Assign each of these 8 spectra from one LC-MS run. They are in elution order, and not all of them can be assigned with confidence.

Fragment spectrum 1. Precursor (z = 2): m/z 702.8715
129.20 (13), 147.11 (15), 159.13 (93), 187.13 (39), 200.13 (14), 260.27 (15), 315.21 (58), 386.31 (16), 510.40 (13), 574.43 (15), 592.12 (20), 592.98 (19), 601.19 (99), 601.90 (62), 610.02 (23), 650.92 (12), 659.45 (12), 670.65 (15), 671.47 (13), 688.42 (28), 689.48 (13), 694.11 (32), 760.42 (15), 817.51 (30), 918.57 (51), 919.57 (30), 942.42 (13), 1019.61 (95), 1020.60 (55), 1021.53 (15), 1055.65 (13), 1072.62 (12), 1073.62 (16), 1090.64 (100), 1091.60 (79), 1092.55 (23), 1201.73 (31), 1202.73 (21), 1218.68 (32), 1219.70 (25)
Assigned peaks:
147.11,y1
260.27,y2
574.43,y4
688.42,y5
817.51,y6
918.57,y7
1019.61,y8
510.40,y8^2
1090.64,y9
1218.68,y10
610.02,y10^2
659.45,y11^2
187.13,b2
315.21,b3
386.31,b4
129.20,y1-18
1072.62,y9-18
1073.62,y9-17
159.13,a2
694.11,parent-18^2
689.48,y5 isotope
919.57,y7 isotope
1020.60,y8 isotope
1091.60,y9 isotope
1219.70,y10 isotope
Potential peptides:
- SVQATTENK[Carbamidomethyl]ELK (0.70)

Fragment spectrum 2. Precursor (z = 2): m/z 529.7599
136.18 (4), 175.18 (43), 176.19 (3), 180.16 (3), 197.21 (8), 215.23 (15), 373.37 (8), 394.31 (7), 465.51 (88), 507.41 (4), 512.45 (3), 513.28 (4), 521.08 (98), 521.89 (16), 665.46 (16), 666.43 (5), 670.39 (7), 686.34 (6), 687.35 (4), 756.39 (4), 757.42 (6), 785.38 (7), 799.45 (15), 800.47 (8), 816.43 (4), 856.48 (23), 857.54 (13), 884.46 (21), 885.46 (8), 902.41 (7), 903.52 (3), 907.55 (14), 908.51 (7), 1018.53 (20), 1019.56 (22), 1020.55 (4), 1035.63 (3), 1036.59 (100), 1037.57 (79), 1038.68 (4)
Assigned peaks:
175.18,y1
373.37,y3
665.46,y5
907.55,y7
394.31,b3
686.34,b5
785.38,b6
884.46,b7
757.42,a6
856.48,a7
521.08,parent-18^2
136.18,Y immonium
666.43,y5 isotope
885.46,b7 isotope
908.51,y7 isotope
Potential peptides:
- EIEYEVVR + a sodium ion in place of a proton (+21.982 Da) (site open) (0.90)

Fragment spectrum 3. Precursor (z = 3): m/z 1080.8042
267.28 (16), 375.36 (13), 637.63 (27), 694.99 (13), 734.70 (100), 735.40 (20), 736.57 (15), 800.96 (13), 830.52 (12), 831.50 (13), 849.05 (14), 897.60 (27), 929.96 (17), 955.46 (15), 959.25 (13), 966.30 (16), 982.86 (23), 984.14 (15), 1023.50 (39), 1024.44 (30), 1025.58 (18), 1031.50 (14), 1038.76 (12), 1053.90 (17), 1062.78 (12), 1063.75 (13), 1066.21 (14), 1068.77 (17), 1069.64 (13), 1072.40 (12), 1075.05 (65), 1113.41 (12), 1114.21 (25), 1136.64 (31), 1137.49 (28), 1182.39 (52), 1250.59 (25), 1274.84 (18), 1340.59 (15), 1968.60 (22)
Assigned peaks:
375.36,y3
966.30,y7
1023.50,y8
1136.64,y9
637.63,y10^2
694.99,y11^2
1062.78,y17^2
1113.41,y18^2
1182.39,y19^2
1250.59,y20^2
929.96,y23^3
982.86,y25^3
1031.50,y26^3
984.14,b17^2
1053.90,y17-18^2
267.28,a2
1024.44,y8 isotope
Potential peptides:
- FFASSSLHHTSEC[Carbamidomethyl]TQMDHLGC[Carbamidomethyl]MHYTVR isolated at M+1 (0.90)

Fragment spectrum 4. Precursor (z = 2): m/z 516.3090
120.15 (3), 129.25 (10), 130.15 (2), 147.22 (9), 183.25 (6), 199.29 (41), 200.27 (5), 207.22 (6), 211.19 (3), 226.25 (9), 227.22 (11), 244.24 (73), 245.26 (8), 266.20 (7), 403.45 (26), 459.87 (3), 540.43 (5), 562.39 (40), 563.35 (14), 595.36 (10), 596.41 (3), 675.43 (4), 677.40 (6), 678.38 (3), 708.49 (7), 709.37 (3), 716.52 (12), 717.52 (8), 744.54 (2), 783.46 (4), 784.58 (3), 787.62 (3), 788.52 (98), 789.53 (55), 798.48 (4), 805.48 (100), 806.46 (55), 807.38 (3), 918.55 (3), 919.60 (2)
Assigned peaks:
147.22,y1
244.24,y2
595.36,y5
708.49,y6
805.48,y7
403.45,y7^2
918.55,y8
459.87,y8^2
227.22,b2
788.52,b7
129.25,y1-18
226.25,y2-18
787.62,y7-18
199.29,a2
596.41,y5 isotope
709.37,y6 isotope
789.53,b7 isotope
806.46,y7 isotope
919.60,y8 isotope
Potential peptides:
- IIPLLTDPK, carrying a sodium ion in place of a proton (+21.982 Da) at an undetermined site (0.90)

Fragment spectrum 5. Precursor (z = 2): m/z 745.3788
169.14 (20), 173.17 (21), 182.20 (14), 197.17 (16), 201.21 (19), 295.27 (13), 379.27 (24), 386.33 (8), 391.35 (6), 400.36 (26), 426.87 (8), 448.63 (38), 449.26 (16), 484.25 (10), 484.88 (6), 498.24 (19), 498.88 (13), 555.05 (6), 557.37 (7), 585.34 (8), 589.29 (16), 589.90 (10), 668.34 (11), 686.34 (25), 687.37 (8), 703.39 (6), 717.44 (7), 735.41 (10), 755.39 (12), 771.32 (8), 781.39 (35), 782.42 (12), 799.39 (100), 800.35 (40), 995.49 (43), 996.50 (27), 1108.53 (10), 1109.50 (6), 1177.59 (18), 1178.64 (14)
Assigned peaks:
182.20,y1
295.27,y2
585.34,b4
686.34,b5
799.39,b6
400.36,b6^2
995.49,b8
1108.53,b9
555.05,b9^2
668.34,b5-18
781.39,b6-18
391.35,b6-18^2
1177.59,b10-18
557.37,a4
771.32,a6
448.63,b7^2 or b3
687.37,b5 isotope
782.42,b6-18 isotope
800.35,b6 isotope
996.50,b8 isotope
1109.50,b9 isotope
1178.64,b10-18 isotope
Potential peptides:
- M[Oxidation]YHHTIPVISLY (0.98)

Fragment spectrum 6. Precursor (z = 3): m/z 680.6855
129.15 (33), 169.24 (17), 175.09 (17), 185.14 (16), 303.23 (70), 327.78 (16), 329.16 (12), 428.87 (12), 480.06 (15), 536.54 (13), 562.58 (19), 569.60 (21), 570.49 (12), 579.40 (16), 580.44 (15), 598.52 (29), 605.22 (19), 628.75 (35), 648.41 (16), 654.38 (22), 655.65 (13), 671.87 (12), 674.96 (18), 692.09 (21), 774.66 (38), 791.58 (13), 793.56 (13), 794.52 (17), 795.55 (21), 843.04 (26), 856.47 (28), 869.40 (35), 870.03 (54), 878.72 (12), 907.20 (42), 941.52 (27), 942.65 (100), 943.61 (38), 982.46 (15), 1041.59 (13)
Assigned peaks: no assignments
Potential peptides: no reliable match

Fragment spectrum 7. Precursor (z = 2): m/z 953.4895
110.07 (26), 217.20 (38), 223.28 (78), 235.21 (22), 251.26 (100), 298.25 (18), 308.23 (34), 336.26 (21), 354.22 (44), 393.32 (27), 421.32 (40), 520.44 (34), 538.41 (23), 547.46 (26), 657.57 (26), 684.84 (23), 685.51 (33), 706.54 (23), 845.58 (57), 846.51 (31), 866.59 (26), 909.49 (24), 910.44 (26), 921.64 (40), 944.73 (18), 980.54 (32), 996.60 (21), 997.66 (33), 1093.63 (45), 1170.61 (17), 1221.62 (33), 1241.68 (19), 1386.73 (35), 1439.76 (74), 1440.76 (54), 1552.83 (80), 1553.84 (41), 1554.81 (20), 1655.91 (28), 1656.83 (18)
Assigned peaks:
217.20,y2
354.22,y3
538.41,y5
685.51,y6
1386.73,y12
1655.91,y15
251.26,b2
308.23,b3
421.32,b4
520.44,b5
706.54,b7
866.59,b8
980.54,b9
1093.63,b10
547.46,b10^2
1221.62,b11
1439.76,b13
1552.83,b14
845.58,b15^2
336.26,y3-18
909.49,y8-17
223.28,a2
393.32,a4
684.84,b12^2 or y12-18^2
944.73,parent-18^2
1440.76,b13 isotope
1553.84,b14 isotope
1656.83,y15 isotope
Potential peptides:
- HLGIVGEC[Carbamidomethyl]NIQFALHPT (0.99)

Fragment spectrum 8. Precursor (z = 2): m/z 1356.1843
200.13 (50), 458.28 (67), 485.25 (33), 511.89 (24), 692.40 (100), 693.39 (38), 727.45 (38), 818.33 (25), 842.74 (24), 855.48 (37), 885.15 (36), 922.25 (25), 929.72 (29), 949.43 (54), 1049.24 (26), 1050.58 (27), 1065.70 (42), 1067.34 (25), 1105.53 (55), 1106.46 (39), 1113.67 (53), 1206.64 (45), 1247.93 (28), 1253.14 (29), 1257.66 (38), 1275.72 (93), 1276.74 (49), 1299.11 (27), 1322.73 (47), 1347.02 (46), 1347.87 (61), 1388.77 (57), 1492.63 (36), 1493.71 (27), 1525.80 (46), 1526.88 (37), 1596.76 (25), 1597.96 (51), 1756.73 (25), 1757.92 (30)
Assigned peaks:
458.28,y4
692.40,y6
949.43,y8
1105.53,y10
1275.72,y12
1388.77,y13
1525.80,y14
1596.76,y15
1756.73,y16
1113.67,y20^2
1206.64,y21^2
200.13,b2
485.25,b4
727.45,b6
855.48,b7
1322.73,b11
1492.63,b13
1347.02,parent-18^2
693.39,y6 isotope
1106.46,y10 isotope
1276.74,y12 isotope
1493.71,b13 isotope
1526.88,y14 isotope
1757.92,y16 isotope
Potential peptides:
- AQVWLEQVC[Carbamidomethyl]AHLGLGVQEPHPGER isolated at M+1 (0.99)

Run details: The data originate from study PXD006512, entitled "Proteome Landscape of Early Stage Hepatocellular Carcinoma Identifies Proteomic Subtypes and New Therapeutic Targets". This sample is of Homo sapiens origin. Proteomic profiling of tumor and paired non-tumor liver tissues from patients with early-stage hepatocellular carcinoma, used to define proteomic subtypes with different clinical outcomes and candidate therapeutic targets. Each sample was pre-fractionated and analysed label-free. The enzyme used for digestion was trypsin. Spectra were recorded on Orbitrap Fusion using HCD fragmentation. MS2 resolution: low (0.5 m/z tolerance).